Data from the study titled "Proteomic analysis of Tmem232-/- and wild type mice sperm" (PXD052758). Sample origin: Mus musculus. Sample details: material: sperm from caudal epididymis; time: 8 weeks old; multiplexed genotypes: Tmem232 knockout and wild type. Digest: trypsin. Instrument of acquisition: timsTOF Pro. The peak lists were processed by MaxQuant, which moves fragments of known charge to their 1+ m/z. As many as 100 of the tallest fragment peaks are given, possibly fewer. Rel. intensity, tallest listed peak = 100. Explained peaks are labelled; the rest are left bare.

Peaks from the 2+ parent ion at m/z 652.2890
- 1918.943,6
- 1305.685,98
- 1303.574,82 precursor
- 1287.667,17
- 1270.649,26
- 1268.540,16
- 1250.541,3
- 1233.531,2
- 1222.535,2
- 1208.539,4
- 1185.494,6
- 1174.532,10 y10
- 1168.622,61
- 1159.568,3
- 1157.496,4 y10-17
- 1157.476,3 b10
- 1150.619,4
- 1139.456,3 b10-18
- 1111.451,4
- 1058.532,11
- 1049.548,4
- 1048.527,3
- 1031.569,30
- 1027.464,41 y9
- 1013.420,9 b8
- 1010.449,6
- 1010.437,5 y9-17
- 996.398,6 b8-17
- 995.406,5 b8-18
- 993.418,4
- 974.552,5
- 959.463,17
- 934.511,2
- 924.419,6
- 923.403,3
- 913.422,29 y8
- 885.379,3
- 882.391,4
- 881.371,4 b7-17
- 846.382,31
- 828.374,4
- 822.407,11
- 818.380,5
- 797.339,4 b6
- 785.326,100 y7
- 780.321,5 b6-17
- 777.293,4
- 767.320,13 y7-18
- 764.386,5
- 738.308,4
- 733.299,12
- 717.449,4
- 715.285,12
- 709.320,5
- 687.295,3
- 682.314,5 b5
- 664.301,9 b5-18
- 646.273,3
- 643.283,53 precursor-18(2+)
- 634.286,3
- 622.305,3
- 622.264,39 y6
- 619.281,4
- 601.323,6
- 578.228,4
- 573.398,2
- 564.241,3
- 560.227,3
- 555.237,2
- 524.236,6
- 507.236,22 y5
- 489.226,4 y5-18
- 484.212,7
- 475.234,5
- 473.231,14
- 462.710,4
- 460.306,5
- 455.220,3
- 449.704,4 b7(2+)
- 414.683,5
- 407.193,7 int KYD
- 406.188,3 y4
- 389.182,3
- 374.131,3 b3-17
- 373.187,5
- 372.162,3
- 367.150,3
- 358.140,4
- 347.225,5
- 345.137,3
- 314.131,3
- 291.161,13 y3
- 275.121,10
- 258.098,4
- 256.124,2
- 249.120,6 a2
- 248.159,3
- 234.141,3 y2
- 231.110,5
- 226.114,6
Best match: EFNKYDTDGSK
Assignment confidence: 99%
PTMs: none
Precursor mass error: -7.2 ppm
Intensity explained: 46%
Bonds covered: 10 of 10
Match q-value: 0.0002
Protein: Actin-related protein 3 (Actr3, Q99JY9)
Position in protein: 241-251
Order not fixed by the main ion series: none